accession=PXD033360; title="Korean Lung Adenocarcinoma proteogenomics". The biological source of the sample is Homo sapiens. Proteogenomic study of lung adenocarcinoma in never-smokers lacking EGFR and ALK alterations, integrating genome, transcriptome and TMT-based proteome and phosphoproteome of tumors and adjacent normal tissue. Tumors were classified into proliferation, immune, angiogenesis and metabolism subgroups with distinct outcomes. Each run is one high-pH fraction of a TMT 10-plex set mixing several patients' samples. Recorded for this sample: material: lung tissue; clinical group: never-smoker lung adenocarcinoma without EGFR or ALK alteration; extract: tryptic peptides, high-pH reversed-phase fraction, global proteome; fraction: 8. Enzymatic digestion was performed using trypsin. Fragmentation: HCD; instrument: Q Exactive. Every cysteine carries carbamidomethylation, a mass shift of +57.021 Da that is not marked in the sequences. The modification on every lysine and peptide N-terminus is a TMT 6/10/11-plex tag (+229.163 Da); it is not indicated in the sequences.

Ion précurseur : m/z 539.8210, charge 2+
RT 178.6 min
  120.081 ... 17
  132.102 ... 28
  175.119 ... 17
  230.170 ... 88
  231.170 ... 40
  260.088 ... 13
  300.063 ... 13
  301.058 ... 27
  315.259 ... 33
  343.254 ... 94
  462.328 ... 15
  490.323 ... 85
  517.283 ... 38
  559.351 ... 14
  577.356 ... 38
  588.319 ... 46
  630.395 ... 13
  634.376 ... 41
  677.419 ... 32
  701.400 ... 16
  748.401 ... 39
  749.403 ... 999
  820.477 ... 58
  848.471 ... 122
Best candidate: LFSGDVVL, probability 99%
PTMs: only the fixed ones | Elemental formula: C48[13C]4H84N9[15N]O14 | Calculated monoisotopic mass: 1077.6273 Da | Backbone bonds with an ion: 7 of 7 | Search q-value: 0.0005 | Protein: Carbonyl reductase [NADPH] 1 (CBR1, P16152) | Protein positions: 28-35 | Neutral mass: 1077.627 Da | Peptide ends: one end was not made by the enzyme
Identified fragments:
  120.081 ... 17 [F immonium]
  132.102 ... 28 [y1]
  175.119 ... 17 [n/a]
  230.170 ... 88 [cleaved tag]
  231.170 ... 40 [y2]
  260.088 ... 13 [int. SGD]
  300.063 ... 13 [n/a]
  301.058 ... 27 [n/a]
  315.259 ... 33 [a1]
  343.254 ... 94 [b1]
  462.328 ... 15 [a2]
  490.323 ... 85 [b2]
  517.283 ... 38 [n/a]
  559.351 ... 14 [n/a]
  577.356 ... 38 [b3]
  588.319 ... 46 [n/a]
  630.395 ... 13 [n/a]
  634.376 ... 41 [b4]
  677.419 ... 32 [n/a]
  701.400 ... 16 [n/a]
  748.401 ... 39 [n/a]
  749.403 ... 999 [b5]
  820.477 ... 58 [a6]
  848.471 ... 122 [b6]